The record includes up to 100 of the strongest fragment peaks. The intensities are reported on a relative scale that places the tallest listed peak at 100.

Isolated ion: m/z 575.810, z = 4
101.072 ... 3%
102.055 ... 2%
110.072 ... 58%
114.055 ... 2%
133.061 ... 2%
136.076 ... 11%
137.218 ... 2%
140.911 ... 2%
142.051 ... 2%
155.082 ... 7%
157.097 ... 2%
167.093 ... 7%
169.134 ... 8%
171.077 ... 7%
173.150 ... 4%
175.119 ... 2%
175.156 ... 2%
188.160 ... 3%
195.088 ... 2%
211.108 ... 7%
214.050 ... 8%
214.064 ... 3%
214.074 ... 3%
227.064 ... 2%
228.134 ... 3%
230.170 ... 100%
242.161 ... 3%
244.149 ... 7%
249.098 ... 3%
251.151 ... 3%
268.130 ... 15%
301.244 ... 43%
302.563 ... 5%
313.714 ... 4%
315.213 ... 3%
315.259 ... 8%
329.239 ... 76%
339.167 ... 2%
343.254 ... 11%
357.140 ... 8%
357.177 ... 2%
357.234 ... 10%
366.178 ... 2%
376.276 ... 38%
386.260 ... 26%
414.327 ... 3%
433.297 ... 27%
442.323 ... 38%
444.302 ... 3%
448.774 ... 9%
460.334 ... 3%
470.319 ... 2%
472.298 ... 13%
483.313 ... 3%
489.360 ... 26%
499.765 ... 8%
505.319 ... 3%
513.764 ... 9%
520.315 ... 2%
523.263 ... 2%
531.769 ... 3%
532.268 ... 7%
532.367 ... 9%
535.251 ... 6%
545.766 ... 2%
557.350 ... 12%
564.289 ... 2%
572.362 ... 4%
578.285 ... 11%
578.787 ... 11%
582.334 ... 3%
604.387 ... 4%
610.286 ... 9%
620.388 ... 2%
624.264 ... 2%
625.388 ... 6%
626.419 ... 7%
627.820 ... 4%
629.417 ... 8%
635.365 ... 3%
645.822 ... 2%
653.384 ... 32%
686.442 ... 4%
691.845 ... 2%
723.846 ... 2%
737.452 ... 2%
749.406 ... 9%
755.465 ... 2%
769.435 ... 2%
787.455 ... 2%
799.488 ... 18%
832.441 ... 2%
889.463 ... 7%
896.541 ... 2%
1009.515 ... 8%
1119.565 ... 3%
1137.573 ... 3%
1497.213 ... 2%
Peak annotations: 101.07 (imm(Q)), 102.06 (imm(E)), 110.07 (imm(H)), 136.08 (imm(Y)), 230.17 (cleaved tag), 313.71 (y(3)^2), 315.26 (a(1)), 339.17 (int. EVQ-H2O), 343.25 (b(1)), 357.18 (int. EVQ), 366.18 (int. HEV), 376.28 (y(1)), 444.30 (a(2)), 472.30 (b(2)), 489.36 (y(2)), 545.77 (b(8)^2), 610.29 (b(9)^2), 626.42 (y(3)), 635.37 (b(3)), 723.85 (b(11)^2), 737.45 (y(4)-H2O), 749.41 (b(5)), 755.47 (y(4)), 832.44 (b(6)-CH4SO), 889.46 (b(7)-CH4SO)
Leading candidate: [TMT6plex]-LEYGGM[Oxidation]GHEVQVEHIK[TMT6plex]
Certainty: almost certain
Modified residues: a TMT 6/10/11-plex tag on the N-terminus, oxidation on M6 and a TMT 6/10/11-plex tag on K16
Elemental formula: C96[13C]8H164N24[15N]2O30S
Monoisotopic mass: 2299.2036 Da
Matched intensity: 37%
Precursor neutral mass: 2299.211 Da
Stretches of unproven order: M6-H8, V10-Q11

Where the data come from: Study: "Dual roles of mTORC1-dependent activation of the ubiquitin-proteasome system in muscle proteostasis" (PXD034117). Sampled organism(s): Mus musculus. Recorded for this sample: material: skeletal muscle. enzyme=trypsin. Source instrument: Q Exactive HF.